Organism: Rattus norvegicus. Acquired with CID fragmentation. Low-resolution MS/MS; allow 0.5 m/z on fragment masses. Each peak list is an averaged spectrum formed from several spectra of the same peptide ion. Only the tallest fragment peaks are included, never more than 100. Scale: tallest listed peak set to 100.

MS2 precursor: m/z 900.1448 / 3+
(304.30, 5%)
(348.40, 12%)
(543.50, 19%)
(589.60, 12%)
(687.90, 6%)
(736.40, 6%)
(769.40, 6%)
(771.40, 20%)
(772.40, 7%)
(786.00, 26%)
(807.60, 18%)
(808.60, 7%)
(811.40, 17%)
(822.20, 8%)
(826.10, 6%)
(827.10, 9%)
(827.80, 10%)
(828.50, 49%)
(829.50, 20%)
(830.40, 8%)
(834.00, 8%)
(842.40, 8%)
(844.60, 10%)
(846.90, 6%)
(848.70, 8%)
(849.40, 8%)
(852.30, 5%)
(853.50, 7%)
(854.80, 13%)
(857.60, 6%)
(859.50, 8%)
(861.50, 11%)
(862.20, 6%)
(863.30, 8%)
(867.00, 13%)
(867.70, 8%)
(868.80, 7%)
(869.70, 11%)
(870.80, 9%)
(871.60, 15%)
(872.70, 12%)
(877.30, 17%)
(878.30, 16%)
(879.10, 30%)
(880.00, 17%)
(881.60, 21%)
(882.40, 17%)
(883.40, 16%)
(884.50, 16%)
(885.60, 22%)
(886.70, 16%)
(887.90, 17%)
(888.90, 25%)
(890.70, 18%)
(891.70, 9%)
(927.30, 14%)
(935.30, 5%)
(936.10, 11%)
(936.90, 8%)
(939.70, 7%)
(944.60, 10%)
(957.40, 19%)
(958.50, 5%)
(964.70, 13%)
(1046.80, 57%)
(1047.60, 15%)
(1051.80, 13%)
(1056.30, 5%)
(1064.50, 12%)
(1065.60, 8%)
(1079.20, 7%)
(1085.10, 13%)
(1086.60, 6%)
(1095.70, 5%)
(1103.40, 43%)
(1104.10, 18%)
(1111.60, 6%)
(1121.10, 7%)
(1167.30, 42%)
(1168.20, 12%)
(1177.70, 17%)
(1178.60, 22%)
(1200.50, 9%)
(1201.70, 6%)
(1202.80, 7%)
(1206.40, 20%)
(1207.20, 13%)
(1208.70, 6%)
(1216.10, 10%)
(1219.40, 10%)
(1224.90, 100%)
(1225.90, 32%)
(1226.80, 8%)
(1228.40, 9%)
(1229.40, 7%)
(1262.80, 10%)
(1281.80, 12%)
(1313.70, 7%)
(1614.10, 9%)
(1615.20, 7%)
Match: HLDKLGFTVFAGVLDKEGPGAEELR
Chance of being right: 0.99
Elemental formula: C122H192N32O37
Calculated monoisotopic mass: 2697.4126 Da
Share of listed intensity explained: 38%
Bond coverage: 14 of 24
Annotated peaks: b_5++ = 304.30, y_10++ = 543.50, y_7 = 771.40, y_7 isotope = 772.40, b_15++ = 807.60, b_7 or y_8-NH3 = 811.40, y_8 = 828.50, y_8 isotope = 829.50, y_16++ = 844.60, b_16++ = 871.60, a_8 = 884.50, y_18++ = 944.60, y_9 = 957.40, y_9 isotope = 958.50, b_18++ = 964.70, y_20++ = 1046.80, y_21++ = 1103.40, y_22++ = 1167.30, y_11 = 1200.50, b_23++ = 1206.40, y_23++ = 1224.90, b_24++ = 1262.80, y_12 = 1313.70